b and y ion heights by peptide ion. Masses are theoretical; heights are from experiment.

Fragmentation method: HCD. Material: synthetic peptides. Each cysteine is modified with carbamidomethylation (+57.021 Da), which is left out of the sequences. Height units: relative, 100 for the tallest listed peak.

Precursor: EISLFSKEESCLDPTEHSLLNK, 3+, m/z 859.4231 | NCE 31
147.113[47%] y1
243.134[32%] b2
244.166[34%] y4^2+
261.156[38%] y2
330.166[21%] b3
374.240[18%] y3
519.783[100%] y9^2+
574.356[15%] y5
577.296[12%] y10^2+
711.415[26%] y6
840.457[15%] y7
886.412[15%] y15^2+
993.975[36%] y17^2+
1038.558[78%] y9
1067.510[38%] y18^2+
1153.585[22%] y10
1158.557[25%] b20^2+
1167.568[51%] y20^2+
1538.704[17%] b13

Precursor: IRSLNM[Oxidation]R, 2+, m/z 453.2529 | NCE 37
175.119[100%] y1
270.192[28%] b2
357.224[19%] b3
396.711[3%] y6^2+
470.309[28%] b4
584.352[84%] b5
636.313[18%] y5

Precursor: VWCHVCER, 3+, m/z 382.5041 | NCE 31
175.119[53%] y1
304.162[13%] y2
350.663[65%] y5^2+
421.675[8%] b6^2+
430.679[42%] y6^2+
464.192[66%] y3
523.718[6%] y7^2+
563.261[100%] y4
700.320[83%] y5
860.350[30%] y6

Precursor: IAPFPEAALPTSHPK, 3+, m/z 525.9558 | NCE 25
147.113[12%] y1
185.128[43%] b2
244.166[8%] y2
282.181[4%] b3
333.682[81%] y6^2+
390.224[6%] y7^2+
525.783[100%] y10^2+
569.304[7%] y5
574.309[71%] y11^2+
647.843[17%] y12^2+
666.357[97%] y6
696.370[91%] y13^2+
726.382[26%] b7
731.888[13%] y14^2+
779.441[5%] y7
797.419[20%] b8
1147.611[12%] y11

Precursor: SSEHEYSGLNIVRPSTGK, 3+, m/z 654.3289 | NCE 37
147.113[56%] y1
175.071[11%] b2
204.134[31%] y2
305.182[13%] y3
372.722[7%] y7^2+
429.264[13%] y8^2+
441.173[46%] b4
486.285[17%] y9^2+
489.267[34%] y5
542.827[6%] y10^2+
570.215[69%] b5
571.338[7%] y11^2+
614.854[10%] y12^2+
645.368[39%] y6
696.386[18%] y13^2+
733.279[32%] b6
736.860[7%] b13^2+
744.436[100%] y7
760.907[11%] y14^2+
820.311[9%] b7
828.902[6%] b15^2+
829.436[13%] y15^2+
857.520[40%] y8
877.332[42%] b8
971.563[64%] y9
990.416[14%] b9
1084.647[14%] y10
1104.459[22%] b10
1141.669[14%] y11
1228.701[13%] y12

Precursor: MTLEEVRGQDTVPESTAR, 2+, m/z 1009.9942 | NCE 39
175.119[81%] y1
233.095[18%] b2
434.236[52%] y4
660.331[70%] y6
708.365[40%] y13^2+
759.400[21%] y7
859.434[23%] b7
860.447[100%] y8
1159.541[70%] b10
1160.554[81%] y11

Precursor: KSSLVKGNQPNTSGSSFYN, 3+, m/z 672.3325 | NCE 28
133.061[100%] y1
216.134[3%] b2
296.124[53%] y2
416.250[4%] b4
443.193[2%] y3
471.772[2%] b9^2+
515.319[17%] b5
577.320[3%] b11^2+
627.844[5%] b12^2+
643.414[3%] b6
671.360[6%] b13^2+
699.870[6%] b14^2+
743.386[8%] b15^2+
786.902[30%] b16^2+
860.437[45%] b17^2+
941.968[17%] b18^2+
1153.632[1%] b11
1254.680[1%] b12

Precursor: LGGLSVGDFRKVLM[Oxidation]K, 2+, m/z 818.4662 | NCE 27
147.113[34%] y1
228.134[65%] b3
294.148[40%] y2
341.218[32%] b4
407.232[65%] y3
428.250[23%] b5
604.845[23%] y10^2+
648.361[44%] y11^2+
671.896[31%] b13^2+
733.413[30%] y13^2+
745.413[61%] b14^2+
937.565[64%] y7
1109.614[100%] y9
1130.632[31%] b11
1229.700[28%] b12
1295.714[43%] y11
1342.784[53%] b13